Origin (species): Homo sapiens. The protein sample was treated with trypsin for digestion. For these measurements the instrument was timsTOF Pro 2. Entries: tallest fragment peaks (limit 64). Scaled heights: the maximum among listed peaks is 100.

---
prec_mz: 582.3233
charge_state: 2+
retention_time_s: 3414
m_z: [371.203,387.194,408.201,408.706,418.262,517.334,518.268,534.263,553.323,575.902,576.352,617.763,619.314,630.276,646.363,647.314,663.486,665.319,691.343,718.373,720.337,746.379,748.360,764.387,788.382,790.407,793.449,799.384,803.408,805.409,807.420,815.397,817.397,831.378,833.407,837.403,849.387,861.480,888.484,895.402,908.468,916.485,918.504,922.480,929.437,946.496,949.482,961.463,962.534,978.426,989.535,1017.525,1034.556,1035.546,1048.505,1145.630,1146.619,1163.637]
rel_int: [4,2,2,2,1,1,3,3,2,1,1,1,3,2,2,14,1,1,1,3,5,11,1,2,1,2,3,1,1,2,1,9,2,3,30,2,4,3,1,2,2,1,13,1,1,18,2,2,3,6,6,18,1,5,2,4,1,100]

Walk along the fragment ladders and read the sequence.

The precursor has m/z 582.3233 and charge 2+, which gives a neutral mass of 1162.632 Da.

Beginning at water plus a proton (19.018), read the y ions from the C-terminus:
y 418.262: +399.244 = an unassigned stretch
y 517.334: +99.072 = V
y 793.449: +276.115 = a gap that may be E + F (this step gives no order)
y 908.468: +115.019 = D
Last y ion to MH+: 255.17 = a gap that may be R + V (this step gives no order)

b ions: N-terminus first, starting mass one proton (1.007):
b 371.203: +370.196 = an unassigned stretch
b 518.268: +147.065 = F
b 647.314: +129.046 = E
b 746.379: +99.065 = V
b 833.407: +87.028 = S
b 946.496: +113.089 = L/I
b 1017.525: +71.029 = A
Beyond the last b ion, up to the whole peptide (MH+, less water): 128.10 = K

That gives <gap 255.17>DFEVSLAK; these steps do not settle the rest. L = Leu or Ile.

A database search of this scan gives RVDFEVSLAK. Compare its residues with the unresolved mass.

Gap 255.17 -> RV (255.170)
Peptide mass: 1162.635 Da (calculated).

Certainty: 0.99
Marked peaks:
418.26	y4
517.33	y5
793.45	y7
908.47	y8
371.20	b3
518.27	b4
647.31	b5
746.38	b6
833.41	b7
946.50	b8
1017.53	b9
989.54	y9-H2O
630.28	b5-NH3
815.40	b7-H2O
408.20	b7-H2O(2+)
408.71	b7-NH3(2+)
619.31	a5
918.50	a8
1163.64	precursor